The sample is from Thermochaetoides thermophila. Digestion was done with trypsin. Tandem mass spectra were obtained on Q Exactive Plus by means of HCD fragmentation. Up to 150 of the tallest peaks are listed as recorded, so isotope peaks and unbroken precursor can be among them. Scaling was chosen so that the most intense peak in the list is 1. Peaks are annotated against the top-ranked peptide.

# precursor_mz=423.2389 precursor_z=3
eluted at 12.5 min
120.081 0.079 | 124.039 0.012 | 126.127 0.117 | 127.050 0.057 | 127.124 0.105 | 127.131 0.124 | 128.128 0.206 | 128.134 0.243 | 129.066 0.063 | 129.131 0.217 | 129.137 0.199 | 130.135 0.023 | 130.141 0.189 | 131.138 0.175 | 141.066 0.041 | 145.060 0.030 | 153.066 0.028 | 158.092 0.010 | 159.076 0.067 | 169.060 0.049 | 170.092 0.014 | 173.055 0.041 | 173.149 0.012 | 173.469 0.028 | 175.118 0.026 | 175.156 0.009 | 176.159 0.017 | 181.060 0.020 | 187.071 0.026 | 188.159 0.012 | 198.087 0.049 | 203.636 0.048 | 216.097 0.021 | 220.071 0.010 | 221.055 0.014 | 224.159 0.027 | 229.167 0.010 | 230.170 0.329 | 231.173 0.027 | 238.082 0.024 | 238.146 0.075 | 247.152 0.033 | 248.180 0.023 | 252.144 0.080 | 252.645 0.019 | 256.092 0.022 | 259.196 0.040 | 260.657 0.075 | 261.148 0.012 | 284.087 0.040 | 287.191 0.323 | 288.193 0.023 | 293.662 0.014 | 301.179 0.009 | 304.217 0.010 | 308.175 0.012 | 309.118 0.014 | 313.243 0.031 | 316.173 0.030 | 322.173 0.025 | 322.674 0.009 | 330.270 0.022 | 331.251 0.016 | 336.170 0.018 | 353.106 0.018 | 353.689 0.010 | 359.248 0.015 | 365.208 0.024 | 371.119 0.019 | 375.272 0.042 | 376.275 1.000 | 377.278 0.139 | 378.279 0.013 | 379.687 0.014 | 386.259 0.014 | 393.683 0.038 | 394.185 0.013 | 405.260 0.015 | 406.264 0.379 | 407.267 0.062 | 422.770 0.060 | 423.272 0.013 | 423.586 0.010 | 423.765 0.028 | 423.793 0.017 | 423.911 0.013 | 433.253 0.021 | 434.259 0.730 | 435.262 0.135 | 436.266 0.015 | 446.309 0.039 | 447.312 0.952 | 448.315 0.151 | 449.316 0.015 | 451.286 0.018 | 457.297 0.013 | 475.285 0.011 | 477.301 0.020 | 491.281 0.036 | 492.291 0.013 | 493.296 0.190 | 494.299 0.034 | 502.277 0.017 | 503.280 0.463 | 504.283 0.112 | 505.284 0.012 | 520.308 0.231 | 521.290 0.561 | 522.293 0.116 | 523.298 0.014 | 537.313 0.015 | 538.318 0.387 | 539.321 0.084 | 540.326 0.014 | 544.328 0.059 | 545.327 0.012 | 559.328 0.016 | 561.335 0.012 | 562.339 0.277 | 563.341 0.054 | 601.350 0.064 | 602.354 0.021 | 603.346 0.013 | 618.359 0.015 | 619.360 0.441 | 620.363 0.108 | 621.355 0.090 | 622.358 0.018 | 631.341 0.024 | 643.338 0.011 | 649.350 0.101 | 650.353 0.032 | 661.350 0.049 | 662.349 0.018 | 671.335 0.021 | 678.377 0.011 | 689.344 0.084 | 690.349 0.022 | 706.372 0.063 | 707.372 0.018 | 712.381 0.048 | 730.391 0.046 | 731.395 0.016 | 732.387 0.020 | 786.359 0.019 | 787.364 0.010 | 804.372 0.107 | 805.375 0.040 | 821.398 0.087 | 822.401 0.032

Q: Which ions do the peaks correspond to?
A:
ion	m/z
y1	376.275
y2	447.312
y2^2	224.159
y3	562.339
y4	619.360
b1	287.191
b2	434.259
b3	521.290
b4	649.350
b5	706.372
b6	821.398
y1-NH3	359.248
y3-H2O	544.328
y4-H2O	601.350
y4-H2O^2	301.179
y5-NH3	730.391
y5-H2O^2	365.208
b3-H2O	503.280
b4-H2O	631.341
b5-NH3	689.344
b6-NH3	804.372
a1	259.196
a2	406.264
a3	493.296
a4	621.355
a5	678.377
GD-CO internal	145.060
DA-CO internal	159.076
GD internal	173.055
DA internal	187.071
SQ-H2O internal	198.087
SQ internal	216.097
imm. F	120.081
intact tag	230.170
reporter	126.127
reporter	127.124
reporter	127.131
reporter	128.128
reporter	128.134
reporter	129.131
reporter	129.137
reporter	130.135
reporter	130.141
reporter	131.138
intact tag+i	231.173
b1+i	288.193
y1+i	377.278
y1+2i	378.279
a2+i	407.267
b2+i	435.262
b2+2i	436.266
y2+i	448.315
y2+2i	449.316
a3+i	494.299
b3-H2O+i	504.283
b3-H2O+2i	505.284
b3+i	522.293
b3+2i	523.298
y3-H2O+i	545.327
y3+i	563.341
y4-H2O+i	602.354
y4+i	620.363
a4+i	622.358
b4+i	650.353
b5-NH3+i	690.349
b5+i	707.372
y5-NH3+i	731.395
b6-NH3+i	805.375
b6+i	822.401

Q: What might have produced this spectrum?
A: (tmt)-GFSQGDAK(tmt), 99%

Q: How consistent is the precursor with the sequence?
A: From the calculated m/z, 423.2397, an error of -2.0 ppm follows.

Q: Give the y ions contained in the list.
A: y1, y2, y3 and y4.